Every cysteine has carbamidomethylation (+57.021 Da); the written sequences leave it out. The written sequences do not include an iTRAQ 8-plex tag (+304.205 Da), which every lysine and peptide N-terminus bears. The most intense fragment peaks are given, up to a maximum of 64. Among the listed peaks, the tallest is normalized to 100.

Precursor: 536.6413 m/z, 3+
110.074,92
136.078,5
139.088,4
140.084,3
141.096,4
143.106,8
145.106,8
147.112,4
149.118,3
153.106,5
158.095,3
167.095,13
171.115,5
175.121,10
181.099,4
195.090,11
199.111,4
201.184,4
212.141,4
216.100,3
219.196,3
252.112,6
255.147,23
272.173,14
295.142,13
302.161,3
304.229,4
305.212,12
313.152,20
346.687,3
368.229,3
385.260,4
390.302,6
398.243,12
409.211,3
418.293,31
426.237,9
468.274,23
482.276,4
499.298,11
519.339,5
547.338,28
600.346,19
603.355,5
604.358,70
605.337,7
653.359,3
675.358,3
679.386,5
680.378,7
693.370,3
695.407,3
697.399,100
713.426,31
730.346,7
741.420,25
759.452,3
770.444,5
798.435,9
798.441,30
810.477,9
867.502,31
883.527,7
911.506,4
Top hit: LEGHGLPTNLPR (99%)
Mods: only the fixed ones | Molecular formula: C64[13C]7H118N21[15N]O20 | Mass error: -4.8 ppm | Bond coverage: 11 of 11 | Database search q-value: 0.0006 | Source protein: EH domain containing 2 (EHD2, A0ABI8ACV1) | Position in protein: 517-528 | Protein's organism: Felis catus | Measured neutral mass: 1606.902 Da | Order not shown by the fragments: none
Peak annotations:
m/z 110.07: imm. H
m/z 158.10: y_1-NH3
m/z 171.12: internal-GL
m/z 175.12: y_1
m/z 255.15: y_2-NH3
m/z 272.17: y_2
m/z 295.14: internal-PTN-H2O
m/z 305.21: cleaved tag
m/z 313.15: internal-PTN
m/z 368.23: y_3-NH3
m/z 385.26: y_3
m/z 390.30: a_1
m/z 418.29: b_1
m/z 426.24: internal-LPTN
m/z 482.28: y_4-NH3
m/z 499.30: y_4
m/z 519.34: a_2
m/z 547.34: b_2
m/z 600.35: y_5
m/z 604.36: b_3
m/z 679.39: y_6-H2O
m/z 680.38: y_6-NH3
m/z 697.40: y_6
m/z 713.43: a_4
m/z 741.42: b_4
m/z 770.44: a_5
m/z 798.44: b_5
m/z 810.48: y_7
m/z 867.50: y_8

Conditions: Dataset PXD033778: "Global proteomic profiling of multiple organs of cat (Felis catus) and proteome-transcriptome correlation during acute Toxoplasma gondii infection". The biological source of the sample is Felis catus. Protease used: trypsin. Note that the instrument was TripleTOF 5600.